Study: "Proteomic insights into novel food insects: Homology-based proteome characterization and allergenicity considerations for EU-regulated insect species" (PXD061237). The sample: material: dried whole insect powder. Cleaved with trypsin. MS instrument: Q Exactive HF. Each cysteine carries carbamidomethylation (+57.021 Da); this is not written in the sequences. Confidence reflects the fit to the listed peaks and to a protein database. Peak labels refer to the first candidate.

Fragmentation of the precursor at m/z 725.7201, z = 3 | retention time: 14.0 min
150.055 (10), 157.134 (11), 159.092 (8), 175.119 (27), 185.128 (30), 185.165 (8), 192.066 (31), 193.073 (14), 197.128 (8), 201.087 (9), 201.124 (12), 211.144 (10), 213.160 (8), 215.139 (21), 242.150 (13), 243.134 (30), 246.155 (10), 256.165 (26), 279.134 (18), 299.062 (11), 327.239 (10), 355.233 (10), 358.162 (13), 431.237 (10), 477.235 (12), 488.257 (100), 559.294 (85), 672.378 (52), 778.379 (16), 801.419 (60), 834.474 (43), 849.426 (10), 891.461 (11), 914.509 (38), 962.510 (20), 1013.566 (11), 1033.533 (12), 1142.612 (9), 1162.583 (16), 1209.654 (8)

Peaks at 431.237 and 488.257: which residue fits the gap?
They sit 57.020 apart, and that matches glycine (G) (residue mass 57.021).

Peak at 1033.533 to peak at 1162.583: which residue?
For a gap of 129.050, the match is glutamate (E), with residue mass 129.043.

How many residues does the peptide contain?
A total of 21 residues.

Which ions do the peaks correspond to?
488.26: y5, 559.29: y6, 801.42: y8, 672.38: y7, 914.51: y9, 185.13: b2, 243.13: internal LE, 175.12: y1, 256.17: b3, 215.14: internal LE-CO, 962.51: b9, 778.38: b7, 1162.58: b11, 242.15: internal AAV, 477.24: internal EYLA, 1033.53: b10, 157.13: a2, 891.46: b8, 1013.57: y10, 327.24: a4, 355.23: b4, 246.16: y2, 431.24: y4, 201.09: internal AE, 1142.61: y11, 185.17: internal VL-CO, 213.16: internal VL

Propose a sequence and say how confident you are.
- LAAVMEYLAAEVLELAGNAAR | 0.99

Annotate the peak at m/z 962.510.
The signal at m/z 962.510 is annotated b9: the first 9 residues (LAAVMEYLA), charge 1+.